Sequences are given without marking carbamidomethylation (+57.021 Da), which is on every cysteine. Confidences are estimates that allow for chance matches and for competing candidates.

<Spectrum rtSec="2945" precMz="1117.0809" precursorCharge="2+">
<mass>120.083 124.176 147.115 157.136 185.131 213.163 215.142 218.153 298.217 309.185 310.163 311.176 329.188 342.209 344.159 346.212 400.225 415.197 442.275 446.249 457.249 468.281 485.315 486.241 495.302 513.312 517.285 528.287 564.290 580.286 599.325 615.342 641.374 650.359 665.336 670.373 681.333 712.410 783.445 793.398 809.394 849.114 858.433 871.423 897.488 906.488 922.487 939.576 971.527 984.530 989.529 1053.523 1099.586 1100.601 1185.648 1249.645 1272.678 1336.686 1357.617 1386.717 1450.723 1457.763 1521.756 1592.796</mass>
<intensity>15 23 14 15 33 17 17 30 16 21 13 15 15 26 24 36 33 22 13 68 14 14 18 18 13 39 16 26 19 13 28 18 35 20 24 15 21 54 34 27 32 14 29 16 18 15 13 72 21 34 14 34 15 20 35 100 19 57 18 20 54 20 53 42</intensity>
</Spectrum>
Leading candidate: AILSGAQAANSPVM(ox)IQTSMGAAK (0.65); else AILSGAQAANSPVMIQTSM(ox)GAAK (0.35)
These differ only in where the modification sits.
Observed mass: 2232.147 Da
Interpreted peaks (best match): 1249.645 -> y12 | 1336.686 -> y13 | 1450.723 -> y14 | 712.410 -> b8 | 1521.756 -> y15 | 1592.796 -> y16 | 513.312 -> b6 | 346.212 -> y4 | 1185.648 -> y12-CH4SO | 641.374 -> b7 | 984.530 -> b11 | 783.445 -> b9 | 1053.523 -> y10 | 185.131 -> b2 | 218.153 -> y2 | 793.398 -> y8 | 344.159 -> internal-SGAQ | 665.336 -> y7 | 1386.717 -> y14-CH4SO | 1457.763 -> y15-CH4SO | 1272.678 -> y13-CH4SO | 564.290 -> y6 | 485.315 -> a6 | 897.488 -> b10 | 298.217 -> b3 | 329.188 -> y4-NH3 | 157.136 -> a2 | 906.488 -> y9 | 989.529 -> y10-CH4SO | 147.115 -> y1 | 495.302 -> b6-H2O | 442.275 -> b5

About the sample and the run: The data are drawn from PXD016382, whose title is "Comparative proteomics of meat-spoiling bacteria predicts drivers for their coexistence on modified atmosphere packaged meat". Sample conditions: material: bacterial cells; medium: meat simulation medium; time: exponential growth phase. Proteins were subjected to digestion with trypsin. Instrument and fragmentation method: Q Exactive HF-X, HCD.